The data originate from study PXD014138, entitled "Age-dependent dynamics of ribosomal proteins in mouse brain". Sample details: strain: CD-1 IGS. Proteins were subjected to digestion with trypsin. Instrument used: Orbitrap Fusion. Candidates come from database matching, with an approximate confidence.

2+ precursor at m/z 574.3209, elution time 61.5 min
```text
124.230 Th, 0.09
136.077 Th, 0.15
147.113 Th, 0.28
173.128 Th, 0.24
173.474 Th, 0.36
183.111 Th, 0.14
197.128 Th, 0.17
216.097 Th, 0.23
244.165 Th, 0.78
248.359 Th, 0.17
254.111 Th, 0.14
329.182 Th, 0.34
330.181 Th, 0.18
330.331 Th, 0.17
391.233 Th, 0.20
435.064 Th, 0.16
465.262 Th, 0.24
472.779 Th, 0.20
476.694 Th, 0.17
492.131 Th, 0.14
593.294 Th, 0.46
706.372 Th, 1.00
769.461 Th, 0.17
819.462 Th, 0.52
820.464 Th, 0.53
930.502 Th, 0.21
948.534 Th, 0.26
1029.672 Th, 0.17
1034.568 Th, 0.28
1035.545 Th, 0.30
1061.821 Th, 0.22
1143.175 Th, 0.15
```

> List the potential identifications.
1. LSQILSDFPK - firm

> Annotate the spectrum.
147.113 is y1, 244.165 is y2, 391.233 is y3, 593.294 is y5, 706.372 is y6, 819.462 is y7, 329.182 is b3, 930.502 is y8-17, 465.262 is y8-18^2, 183.111 is b2-18, 173.128 is a2, 216.097 is SQ internal, 820.464 is y7 M+1

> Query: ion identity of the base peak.
m/z 706.372 is identified as y6, representing the last 6 residues (LSDFPK), charge 1+.

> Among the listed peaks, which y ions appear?
y1, y2, y3, y5, y6 and y7.

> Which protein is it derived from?
GTP-binding protein 4 (Gtpbp4, Q99ME9), residues 62 to 71.